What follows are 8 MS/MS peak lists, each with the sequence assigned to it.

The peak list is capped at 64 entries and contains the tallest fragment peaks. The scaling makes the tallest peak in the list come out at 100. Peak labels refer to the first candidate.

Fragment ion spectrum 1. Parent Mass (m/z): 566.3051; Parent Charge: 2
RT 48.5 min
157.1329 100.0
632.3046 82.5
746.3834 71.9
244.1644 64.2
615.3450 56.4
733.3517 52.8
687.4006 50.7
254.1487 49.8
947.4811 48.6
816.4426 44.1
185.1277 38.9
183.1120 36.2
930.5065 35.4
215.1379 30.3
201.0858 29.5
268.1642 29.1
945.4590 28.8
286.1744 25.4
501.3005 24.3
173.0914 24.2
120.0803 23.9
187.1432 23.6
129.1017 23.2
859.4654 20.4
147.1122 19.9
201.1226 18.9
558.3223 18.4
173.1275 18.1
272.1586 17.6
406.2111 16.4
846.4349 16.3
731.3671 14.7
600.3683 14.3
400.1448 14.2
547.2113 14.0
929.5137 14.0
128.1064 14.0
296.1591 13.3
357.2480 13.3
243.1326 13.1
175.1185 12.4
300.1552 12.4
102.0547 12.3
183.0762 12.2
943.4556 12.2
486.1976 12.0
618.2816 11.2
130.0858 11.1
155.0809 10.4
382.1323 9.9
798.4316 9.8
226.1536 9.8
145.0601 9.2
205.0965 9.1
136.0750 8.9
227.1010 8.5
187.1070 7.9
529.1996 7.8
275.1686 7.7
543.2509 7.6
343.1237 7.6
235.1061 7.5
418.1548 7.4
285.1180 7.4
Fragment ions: 147.1122 -> y1 +K, 275.1686 -> y2 +Q, 406.2111 -> y3 +M, 632.3046 -> y5 +PE, 733.3517 -> y6 +T, 846.4349 -> y7 +L, 947.4811 -> y8 +T, 185.1277 -> b2 +AI, 286.1744 -> b3 +T, 129.1017 -> y1-H2O, 130.0858 -> y1-NH3, 268.1642 -> b3-H2O, 157.1329 -> a2, 486.1976 -> internal PEMQ, 102.0547 -> E immonium
Possible sequences:
1. AITLTPEMQK (very high)
Share of listed intensity explained: 33%
Organism: Vibrio cholerae

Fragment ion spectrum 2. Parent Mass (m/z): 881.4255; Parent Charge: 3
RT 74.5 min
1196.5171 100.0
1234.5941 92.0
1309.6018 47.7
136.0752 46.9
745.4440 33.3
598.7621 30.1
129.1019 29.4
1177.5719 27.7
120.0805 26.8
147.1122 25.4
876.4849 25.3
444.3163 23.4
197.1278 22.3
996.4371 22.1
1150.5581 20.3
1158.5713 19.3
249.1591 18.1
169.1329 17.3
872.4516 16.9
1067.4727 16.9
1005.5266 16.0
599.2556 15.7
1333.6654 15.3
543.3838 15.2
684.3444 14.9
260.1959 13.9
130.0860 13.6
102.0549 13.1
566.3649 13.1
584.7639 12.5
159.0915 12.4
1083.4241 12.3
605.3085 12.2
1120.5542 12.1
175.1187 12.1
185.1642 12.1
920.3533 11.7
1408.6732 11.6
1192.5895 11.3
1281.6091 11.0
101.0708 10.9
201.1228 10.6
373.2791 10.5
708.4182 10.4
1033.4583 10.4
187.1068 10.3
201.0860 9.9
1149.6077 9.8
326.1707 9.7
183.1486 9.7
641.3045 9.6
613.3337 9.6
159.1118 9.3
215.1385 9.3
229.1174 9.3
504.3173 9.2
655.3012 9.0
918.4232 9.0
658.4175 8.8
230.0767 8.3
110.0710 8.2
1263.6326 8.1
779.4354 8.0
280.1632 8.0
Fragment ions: 147.1122 -> y1 +K, 260.1959 -> y2 +L, 373.2791 -> y3 +L, 444.3163 -> y4 +A, 543.3838 -> y5 +V, 658.4175 -> y6 +D, 745.4440 -> y7 +S, 876.4849 -> y8 +M, 1005.5266 -> y9 +E, 1120.5542 -> y10 +D, 1177.5719 -> y11 +G, 1234.5941 -> y12 +G, 1333.6654 -> y13 +V, 996.4371 -> b8, 1067.4727 -> b9 +A, 1196.5171 -> b10 +E, 598.7621 -> b10^2+, 1309.6018 -> b11 +L, 655.3012 -> b11^2+, 1408.6732 -> b12 +V, 129.1019 -> y1-H2O, 130.0860 -> y1-NH3, 249.1591 -> a2, 1281.6091 -> a11, 201.0860 -> internal AE, 230.0767 -> internal GGD, 102.0549 -> E immonium, 120.0805 -> F immonium, 136.0752 -> Y immonium
Possible sequences:
1. LYDGREFDAELVGGDEMSDVALLK (very high)
Share of listed intensity explained: 64%
Organism: Vibrio cholerae

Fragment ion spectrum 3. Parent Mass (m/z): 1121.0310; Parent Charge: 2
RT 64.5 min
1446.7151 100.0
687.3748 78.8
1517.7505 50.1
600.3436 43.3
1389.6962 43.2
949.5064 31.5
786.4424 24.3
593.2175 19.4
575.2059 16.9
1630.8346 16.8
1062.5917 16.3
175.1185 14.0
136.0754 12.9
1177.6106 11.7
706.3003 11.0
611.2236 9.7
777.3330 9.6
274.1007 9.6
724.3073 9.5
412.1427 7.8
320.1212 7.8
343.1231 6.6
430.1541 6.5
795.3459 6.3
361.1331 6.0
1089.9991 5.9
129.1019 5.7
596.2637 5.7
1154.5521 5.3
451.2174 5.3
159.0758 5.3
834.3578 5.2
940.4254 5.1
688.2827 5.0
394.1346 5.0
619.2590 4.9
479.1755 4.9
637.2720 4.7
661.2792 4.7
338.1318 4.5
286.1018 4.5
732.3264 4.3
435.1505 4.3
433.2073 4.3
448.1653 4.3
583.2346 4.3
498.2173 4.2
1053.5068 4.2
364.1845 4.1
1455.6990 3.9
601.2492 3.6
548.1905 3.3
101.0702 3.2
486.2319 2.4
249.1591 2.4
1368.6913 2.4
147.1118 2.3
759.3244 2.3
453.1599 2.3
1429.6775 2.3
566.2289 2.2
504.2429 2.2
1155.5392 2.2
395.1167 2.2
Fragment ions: 175.1185 -> y1 +R, 600.3436 -> y5, 687.3748 -> y6 +S, 786.4424 -> y7 +V, 949.5064 -> y8 +Y, 1062.5917 -> y9 +I, 1177.6106 -> y10 +D, 1389.6962 -> y12 +PD, 1446.7151 -> y13 +G, 1517.7505 -> y14 +A, 1630.8346 -> y15 +L, 159.0758 -> b2 +SA, 274.1007 -> b3 +D, 361.1331 -> b4 +S, 448.1653 -> b5 +S, 611.2236 -> b6 +Y, 724.3073 -> b7 +L, 795.3459 -> b8 +A, 1429.6775 -> y13-NH3, 343.1231 -> b4-H2O, 430.1541 -> b5-H2O, 593.2175 -> b6-H2O, 706.3003 -> b7-H2O, 777.3330 -> b8-H2O, 834.3578 -> b9-H2O, 583.2346 -> a6, 320.1212 -> internal SSY-H2O, 338.1318 -> internal SSY, 364.1845 -> internal SYL, 451.2174 -> internal SSYL, 453.1599 -> internal DSSY, 101.0702 -> Q immonium, 136.0754 -> Y immonium
Possible sequences:
1. SADSSYLAGPDDIYVSPSQIR (very high)
Share of listed intensity explained: 81%
Organism: Vibrio cholerae

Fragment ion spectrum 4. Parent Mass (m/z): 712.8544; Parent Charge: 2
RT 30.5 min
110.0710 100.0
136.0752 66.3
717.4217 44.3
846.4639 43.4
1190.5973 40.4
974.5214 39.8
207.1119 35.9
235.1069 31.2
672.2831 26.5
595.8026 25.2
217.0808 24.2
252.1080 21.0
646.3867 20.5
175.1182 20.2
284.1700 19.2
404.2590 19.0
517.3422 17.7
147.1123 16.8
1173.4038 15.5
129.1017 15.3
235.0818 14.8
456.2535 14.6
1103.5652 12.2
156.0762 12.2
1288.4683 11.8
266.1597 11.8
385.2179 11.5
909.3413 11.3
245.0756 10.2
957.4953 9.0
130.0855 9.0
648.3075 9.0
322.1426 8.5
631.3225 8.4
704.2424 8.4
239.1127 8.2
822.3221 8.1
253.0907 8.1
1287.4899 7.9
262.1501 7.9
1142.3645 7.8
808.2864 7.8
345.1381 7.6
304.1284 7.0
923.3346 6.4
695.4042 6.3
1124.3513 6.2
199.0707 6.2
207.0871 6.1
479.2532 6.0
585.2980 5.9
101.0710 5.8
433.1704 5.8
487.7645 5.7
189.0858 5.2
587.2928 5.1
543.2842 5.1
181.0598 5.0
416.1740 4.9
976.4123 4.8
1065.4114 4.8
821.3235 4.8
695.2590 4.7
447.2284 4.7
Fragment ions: 175.1182 -> y1 +R, 404.2590 -> y3 +TK, 517.3422 -> y4 +I, 646.3867 -> y5 +E, 717.4217 -> y6 +A, 846.4639 -> y7 +E, 974.5214 -> y8 +Q, 487.7645 -> y8^2+, 1103.5652 -> y9 +E, 1190.5973 -> y10 +S, 595.8026 -> y10^2+, 631.3225 -> y11^2+ +A, 235.1069 -> b2 +YA, 957.4953 -> y8-NH3, 479.2532 -> y8-NH3^2+, 543.2842 -> y9-H2O^2+, 587.2928 -> y10-NH3^2+, 304.1284 -> b3-H2O, 433.1704 -> b4-H2O, 207.1119 -> a2, 189.0858 -> internal SE-CO, 199.0707 -> internal SE-H2O, 217.0808 -> internal SE, 345.1381 -> internal SEQ, 416.1740 -> internal ASEQ, 101.0710 -> Q immonium, 136.0752 -> Y immonium
Possible sequences:
1. YASEQEAEITKR (very high)
Share of listed intensity explained: 53%
Organism: Vibrio cholerae

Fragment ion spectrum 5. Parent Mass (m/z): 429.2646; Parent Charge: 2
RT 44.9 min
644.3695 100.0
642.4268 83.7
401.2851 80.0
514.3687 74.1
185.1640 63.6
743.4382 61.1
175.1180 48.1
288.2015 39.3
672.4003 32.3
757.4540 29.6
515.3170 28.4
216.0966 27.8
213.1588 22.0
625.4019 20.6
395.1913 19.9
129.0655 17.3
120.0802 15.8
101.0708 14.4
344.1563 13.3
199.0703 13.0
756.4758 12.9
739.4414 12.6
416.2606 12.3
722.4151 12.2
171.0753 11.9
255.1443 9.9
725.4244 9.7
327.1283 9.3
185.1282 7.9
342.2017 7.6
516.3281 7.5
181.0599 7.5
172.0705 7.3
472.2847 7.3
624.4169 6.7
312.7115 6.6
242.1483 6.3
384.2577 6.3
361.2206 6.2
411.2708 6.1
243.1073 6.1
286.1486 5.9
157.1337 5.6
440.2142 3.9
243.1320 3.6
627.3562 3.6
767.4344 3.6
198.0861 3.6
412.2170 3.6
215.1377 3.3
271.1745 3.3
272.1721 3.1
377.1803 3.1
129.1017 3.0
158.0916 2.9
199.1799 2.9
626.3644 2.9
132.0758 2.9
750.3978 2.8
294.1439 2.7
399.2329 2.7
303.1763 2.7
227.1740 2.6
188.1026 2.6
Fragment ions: 175.1180 -> y1 +R, 288.2015 -> y2 +I, 401.2851 -> y3 +L, 514.3687 -> y4 +L, 642.4268 -> y5 +Q, 756.4758 -> y6 +N, 216.0966 -> b2 +TN, 344.1563 -> b3 +Q, 158.0916 -> y1-NH3, 271.1745 -> y2-NH3, 384.2577 -> y3-NH3, 625.4019 -> y5-NH3, 739.4414 -> y6-NH3, 198.0861 -> b2-H2O, 199.0703 -> b2-NH3, 327.1283 -> b3-NH3, 440.2142 -> b4-NH3, 188.1026 -> a2, 199.1799 -> internal LL-CO, 227.1740 -> internal LL, 242.1483 -> internal QL, 243.1073 -> internal NQ, 101.0708 -> Q immonium
Possible sequences:
1. TNQLLIR (very high)
Share of listed intensity explained: 46%
Organism: Vibrio cholerae

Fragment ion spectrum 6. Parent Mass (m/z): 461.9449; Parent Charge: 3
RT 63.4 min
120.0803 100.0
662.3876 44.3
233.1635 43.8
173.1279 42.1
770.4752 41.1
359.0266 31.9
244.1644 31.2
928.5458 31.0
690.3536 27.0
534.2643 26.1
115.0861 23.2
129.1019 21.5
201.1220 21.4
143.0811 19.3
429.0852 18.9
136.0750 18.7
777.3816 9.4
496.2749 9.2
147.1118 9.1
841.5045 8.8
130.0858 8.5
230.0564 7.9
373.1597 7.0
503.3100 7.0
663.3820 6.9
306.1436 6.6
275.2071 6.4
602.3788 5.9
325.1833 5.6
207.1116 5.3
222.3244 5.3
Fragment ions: 147.1118 -> y1 +K, 275.2071 -> y2 +K, 503.3100 -> y4 +ID, 602.3788 -> y5 +V, 770.4752 -> y7 +PA, 841.5045 -> y8 +A, 928.5458 -> y9 +S, 143.0811 -> b2 +AA, 129.1019 -> y1-H2O, 130.0858 -> y1-NH3, 325.1833 -> b4-H2O, 115.0861 -> a2, 496.2749 -> internal PAVID
Possible sequences:
1. AAISLSAPAVIDKK (very high)
Share of listed intensity explained: 30%
Organism: Vibrio cholerae

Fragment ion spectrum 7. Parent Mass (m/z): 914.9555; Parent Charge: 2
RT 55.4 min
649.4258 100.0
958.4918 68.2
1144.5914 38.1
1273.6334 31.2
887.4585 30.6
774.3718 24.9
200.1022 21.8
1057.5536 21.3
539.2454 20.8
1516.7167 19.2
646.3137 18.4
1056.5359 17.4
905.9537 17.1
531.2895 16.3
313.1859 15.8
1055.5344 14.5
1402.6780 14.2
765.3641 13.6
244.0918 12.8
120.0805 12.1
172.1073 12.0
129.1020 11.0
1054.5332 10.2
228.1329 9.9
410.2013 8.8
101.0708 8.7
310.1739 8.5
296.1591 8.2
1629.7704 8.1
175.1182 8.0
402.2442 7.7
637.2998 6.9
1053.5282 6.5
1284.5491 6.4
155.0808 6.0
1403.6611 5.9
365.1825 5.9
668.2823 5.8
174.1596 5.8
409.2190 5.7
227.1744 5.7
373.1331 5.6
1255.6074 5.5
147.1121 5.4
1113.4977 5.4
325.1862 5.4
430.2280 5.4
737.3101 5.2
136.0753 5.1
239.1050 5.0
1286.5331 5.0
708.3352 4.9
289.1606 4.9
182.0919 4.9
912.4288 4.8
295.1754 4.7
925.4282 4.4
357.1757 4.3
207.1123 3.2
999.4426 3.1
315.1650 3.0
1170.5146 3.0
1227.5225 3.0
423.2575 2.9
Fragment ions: 175.1182 -> y1 +R, 289.1606 -> y2 +N, 402.2442 -> y3 +L, 531.2895 -> y4 +E, 646.3137 -> y5 +D, 774.3718 -> y6 +Q, 887.4585 -> y7 +L, 958.4918 -> y8 +A, 1057.5536 -> y9 +V, 1144.5914 -> y10 +S, 1273.6334 -> y11 +E, 1402.6780 -> y12 +E, 1516.7167 -> y13 +N, 200.1022 -> b2 +QA, 313.1859 -> b3 +L, 1055.5344 -> b10, 182.0919 -> b2-H2O, 295.1754 -> b3-H2O, 296.1591 -> b3-NH3, 409.2190 -> b4-H2O, 410.2013 -> b4-NH3, 539.2454 -> b5-NH3, 668.2823 -> b6-NH3, 925.4282 -> b9-NH3, 101.0708 -> a1, 172.1073 -> a2, 905.9537 -> prec-H2O^2+, 228.1329 -> internal LN, 244.0918 -> internal NE, 357.1757 -> internal LNE, 373.1331 -> internal NEE, 1056.5359 -> b10 13C
Possible sequences:
1. QALNEESVALQDELNR (very high)
Share of listed intensity explained: 64%
Organism: Vibrio cholerae

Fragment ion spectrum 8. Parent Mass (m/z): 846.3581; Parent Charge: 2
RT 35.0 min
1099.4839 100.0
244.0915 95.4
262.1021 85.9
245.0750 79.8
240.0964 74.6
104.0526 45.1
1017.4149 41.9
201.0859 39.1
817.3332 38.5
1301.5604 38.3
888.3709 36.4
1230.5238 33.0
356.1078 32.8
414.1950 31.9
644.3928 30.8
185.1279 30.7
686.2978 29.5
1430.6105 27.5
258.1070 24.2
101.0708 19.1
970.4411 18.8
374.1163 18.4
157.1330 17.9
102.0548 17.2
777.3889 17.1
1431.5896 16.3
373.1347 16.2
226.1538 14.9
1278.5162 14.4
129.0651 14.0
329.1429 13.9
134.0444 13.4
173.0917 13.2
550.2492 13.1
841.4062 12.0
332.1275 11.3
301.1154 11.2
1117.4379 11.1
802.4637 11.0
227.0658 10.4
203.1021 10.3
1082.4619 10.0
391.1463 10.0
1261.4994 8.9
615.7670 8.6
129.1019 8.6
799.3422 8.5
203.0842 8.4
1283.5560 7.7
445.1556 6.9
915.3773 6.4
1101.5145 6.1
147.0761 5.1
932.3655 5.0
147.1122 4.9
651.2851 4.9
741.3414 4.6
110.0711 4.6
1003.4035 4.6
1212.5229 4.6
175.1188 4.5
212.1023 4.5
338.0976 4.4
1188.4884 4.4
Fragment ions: 134.0444 -> y1 +D, 262.1021 -> y2 +Q, 391.1463 -> y3 +E, 1278.5162 -> y11, 185.1279 -> b2 +IA, 414.1950 -> b4 +ND, 841.4062 -> b8, 970.4411 -> b9 +E, 1099.4839 -> b10 +E, 550.2492 -> b10^2+, 1230.5238 -> b11 +M, 615.7670 -> b11^2+, 1301.5604 -> b12 +A, 651.2851 -> b12^2+, 1430.6105 -> b13 +E, 244.0915 -> y2-H2O, 245.0750 -> y2-NH3, 373.1347 -> y3-H2O, 374.1163 -> y3-NH3, 445.1556 -> y4-NH3, 1261.4994 -> y11-NH3, 1082.4619 -> b10-NH3, 1212.5229 -> b11-H2O, 1283.5560 -> b12-H2O, 157.1330 -> a2, 173.0917 -> internal AE-CO, 201.0859 -> internal AE, 203.0842 -> internal MA, 226.1538 -> internal PK, 240.0964 -> internal EQ-H2O, 258.1070 -> internal EQ, 301.1154 -> internal AND, 329.1429 -> internal AEQ, 332.1275 -> internal EMA, 686.2978 -> internal PKSDEE, 101.0708 -> Q immonium, 102.0548 -> E immonium, 104.0526 -> M immonium
Possible sequences:
1. IANDPKSDEEMAEQD (very high)
Share of listed intensity explained: 75%
Organism: Vibrio cholerae

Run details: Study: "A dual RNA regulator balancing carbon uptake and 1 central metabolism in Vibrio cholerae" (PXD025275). Sampled organism(s): Vibrio cholerae O1 biovar El Tor str. N16961. Co-immunoprecipitation proteomics to identify proteins binding the small protein VcdP in Vibrio cholerae. Wild-type cells carrying an empty vector control or a SPA-tagged VcdP over-expression plasmid were pulled down with anti-FLAG antibody, in three replicates each. Experimental condition: material: cell lysate immunoprecipitate; genotype: wild type with SPA-tagged vcdP over-expression plasmid; treatment: anti-FLAG pull-down; medium: LB; time: mid-log phase. The peptides result from digestion with trypsin. For these measurements the instrument was Q Exactive Plus and fragmentation was done by HCD.